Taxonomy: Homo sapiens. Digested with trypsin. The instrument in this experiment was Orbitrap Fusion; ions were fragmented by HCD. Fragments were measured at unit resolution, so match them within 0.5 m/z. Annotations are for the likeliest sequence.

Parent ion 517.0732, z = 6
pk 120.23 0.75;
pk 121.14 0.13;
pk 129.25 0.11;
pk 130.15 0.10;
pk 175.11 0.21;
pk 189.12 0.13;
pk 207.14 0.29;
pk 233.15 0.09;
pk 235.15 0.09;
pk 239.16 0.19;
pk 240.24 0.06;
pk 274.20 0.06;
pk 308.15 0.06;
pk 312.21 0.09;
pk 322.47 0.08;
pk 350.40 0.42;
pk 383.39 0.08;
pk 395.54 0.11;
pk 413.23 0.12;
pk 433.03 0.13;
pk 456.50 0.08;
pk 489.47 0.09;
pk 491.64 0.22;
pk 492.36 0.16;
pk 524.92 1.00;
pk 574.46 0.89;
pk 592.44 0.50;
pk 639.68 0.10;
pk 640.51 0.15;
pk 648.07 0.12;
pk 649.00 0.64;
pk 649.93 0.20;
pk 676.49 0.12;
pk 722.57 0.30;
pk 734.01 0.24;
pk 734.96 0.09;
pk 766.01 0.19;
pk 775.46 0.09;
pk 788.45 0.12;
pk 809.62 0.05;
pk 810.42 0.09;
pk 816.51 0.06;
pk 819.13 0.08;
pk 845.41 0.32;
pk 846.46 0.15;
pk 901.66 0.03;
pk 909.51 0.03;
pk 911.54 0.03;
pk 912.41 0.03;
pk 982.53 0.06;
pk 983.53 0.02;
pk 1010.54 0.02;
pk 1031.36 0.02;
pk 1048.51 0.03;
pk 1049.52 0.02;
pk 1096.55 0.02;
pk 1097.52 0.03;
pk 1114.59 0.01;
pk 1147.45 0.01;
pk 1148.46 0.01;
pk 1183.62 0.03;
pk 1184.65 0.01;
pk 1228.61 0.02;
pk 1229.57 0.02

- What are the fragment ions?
  175.11 -> y1, 312.21 -> y2, 413.23 -> y3, 207.14 -> y3 2+, 788.45 -> y8, 845.41 -> y9, 982.53 -> y10, 1096.55 -> y11, 1183.62 -> y12, 592.44 -> y12 2+, 649.00 -> y13 2+, 766.01 -> y15 2+, 816.51 -> y16 2+, 239.16 -> b2, 1048.51 -> b10, 524.92 -> b10 2+, 574.46 -> b11 2+, 648.07 -> b12 2+, 676.49 -> b13 2+, 734.01 -> b14 2+, 901.66 -> b17 2+, 775.46 -> b15-H2O 2+, 722.57 -> y14 2+ or y21 3+, 819.13 -> b16-H2O 2+ or b24 3+, 846.46 -> y9 M+1, 983.53 -> y10 M+1, 1049.52 -> b10 M+1, 1184.65 -> y12 M+1

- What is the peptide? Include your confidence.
  HTMHVGRGGDVFGDTSFLSNHGGSSGSTHR (confidence 99%)

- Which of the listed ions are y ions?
  y1, y2, y3, y8, y9, y10, y11, y12, y13, y15 and y16.